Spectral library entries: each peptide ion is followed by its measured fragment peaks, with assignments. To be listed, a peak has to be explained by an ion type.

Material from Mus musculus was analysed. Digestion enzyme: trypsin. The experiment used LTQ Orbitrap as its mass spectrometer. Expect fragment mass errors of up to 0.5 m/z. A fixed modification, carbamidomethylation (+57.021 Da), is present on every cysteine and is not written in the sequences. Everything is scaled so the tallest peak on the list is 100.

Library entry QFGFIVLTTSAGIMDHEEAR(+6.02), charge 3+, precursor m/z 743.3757
[252.3, 12] (y2);[258.2, 4] (b2-18);[324.3, 6] (y5(2+));[463.2, 13] (b4-17);[464.0, 5] (b4-17 M+1);
[532.4, 4] (y9(2+));[567.9, 4] (y10(2+));[575.3, 11] (b5-18);[576.3, 19] (b5-17);[577.4, 5] (b5-17 M+1);
[611.5, 6] (y11(2+));[661.7, 10] (y12(2+));[674.3, 10] (b6-18);[712.4, 29] (y13(2+));[725.1, 17] (b14-18(2+));
[762.3, 10] (y6);[769.0, 80] (y14(2+));[787.4, 10] (b7-18);[788.3, 6] (b7-18 M+1);[818.3, 100] (y15(2+));
[875.1, 100] (y16(2+));[888.5, 6] (b8-18);[893.4, 15] (y7);[915.7, 9] (b17-18(2+));[948.4, 4] (y17(2+));
[977.2, 57] (y18(2+));[980.1, 61] (b18-18(2+));[1063.5, 11] (y9);[1204.6, 9] (y11-17 or b12-18);[1317.8, 4] (b13-18)
Certainty: confident, 99%

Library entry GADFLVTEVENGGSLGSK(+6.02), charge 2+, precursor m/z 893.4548
[537.3, 34] (y6-17);[593.2, 35] (y7-18);[603.1, 51] (b6);[704.2, 28] (b7);[725.3, 61] (y8);
[833.3, 77] (b8);[854.3, 82] (y9);[932.1, 56] (b9);[953.3, 51] (y10);[1061.4, 43] (b10);
[1082.3, 33] (y11);[1175.2, 28] (b11);[1183.6, 100] (y12);[1489.4, 48] (b15)
Certainty: confident, 99%

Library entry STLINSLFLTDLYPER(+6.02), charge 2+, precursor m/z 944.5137
[407.3, 81] (y3);[512.1, 8] (b5-17);[570.3, 97] (y4);[598.1, 7] (b6-18);[665.2, 5] (y5-18);
[683.3, 16] (y5);[712.4, 5] (b7-17);[729.1, 8] (b7);[798.3, 41] (y6);[859.3, 5] (b8-17);
[876.2, 8] (b8);[899.4, 34] (y7);[989.4, 9] (b9);[1012.4, 37] (y8);[1090.3, 16] (b10);
[1159.4, 44] (y9);[1272.5, 8] (y10);[1318.4, 45] (b12);[1473.7, 14] (y12);[1481.4, 100] (b13)
Certainty: confident, 99%